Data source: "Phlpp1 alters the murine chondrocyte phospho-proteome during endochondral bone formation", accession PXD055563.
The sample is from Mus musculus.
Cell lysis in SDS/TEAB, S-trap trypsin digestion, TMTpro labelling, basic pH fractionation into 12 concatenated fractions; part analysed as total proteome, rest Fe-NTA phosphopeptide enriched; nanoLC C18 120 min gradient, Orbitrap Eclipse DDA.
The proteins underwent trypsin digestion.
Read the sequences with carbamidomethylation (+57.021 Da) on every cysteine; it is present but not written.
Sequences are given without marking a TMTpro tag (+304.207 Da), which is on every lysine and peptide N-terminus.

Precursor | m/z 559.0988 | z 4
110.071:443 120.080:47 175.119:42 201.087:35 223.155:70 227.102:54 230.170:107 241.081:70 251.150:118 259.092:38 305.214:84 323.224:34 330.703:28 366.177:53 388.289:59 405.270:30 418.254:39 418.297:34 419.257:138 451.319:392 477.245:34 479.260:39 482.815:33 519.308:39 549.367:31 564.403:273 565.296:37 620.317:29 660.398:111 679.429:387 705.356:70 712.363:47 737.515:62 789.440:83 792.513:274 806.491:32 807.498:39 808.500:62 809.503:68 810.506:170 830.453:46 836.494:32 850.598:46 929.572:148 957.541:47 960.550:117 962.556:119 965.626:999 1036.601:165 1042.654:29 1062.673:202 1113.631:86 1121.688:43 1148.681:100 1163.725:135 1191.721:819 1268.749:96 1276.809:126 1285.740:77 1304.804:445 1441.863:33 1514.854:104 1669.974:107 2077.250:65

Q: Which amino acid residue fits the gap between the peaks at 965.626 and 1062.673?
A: A residue mass of 97.053, that of proline (P), matches the observed gap of 97.047.

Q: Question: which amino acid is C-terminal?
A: Lysine (K).

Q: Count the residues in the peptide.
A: The peptide is 11 residues long.

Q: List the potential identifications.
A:
1) KLDPELHLDIK - very high, 99%

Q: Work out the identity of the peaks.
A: 110.071: Imm-H, 223.155: int. LH-CO, 227.102: int. PE, 251.150: int. LH, 305.214: tag ion, 366.177: int. HLD, 451.319: y1, 477.245: int. PELH, 479.260: int. LHLD, 564.403: y2, 679.429: y3, 705.356: int. PELHLD, 737.515: b1, 792.513: y4, 850.598: b2, 929.572: y5, 965.626: b3, 1042.654: y6, 1062.673: b4, 1163.725: a5, 1191.721: b5, 1268.749: y8, 1276.809: a6, 1304.804: b6, 1441.863: b7, 1669.974: b9

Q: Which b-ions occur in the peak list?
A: b1, b2, b3, b4, b5, b6, b7 and b9.

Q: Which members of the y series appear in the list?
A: y1, y2, y3, y4, y5, y6 and y8.

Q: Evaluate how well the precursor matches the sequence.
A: The expected m/z is 559.0989, making the error -0.1 ppm.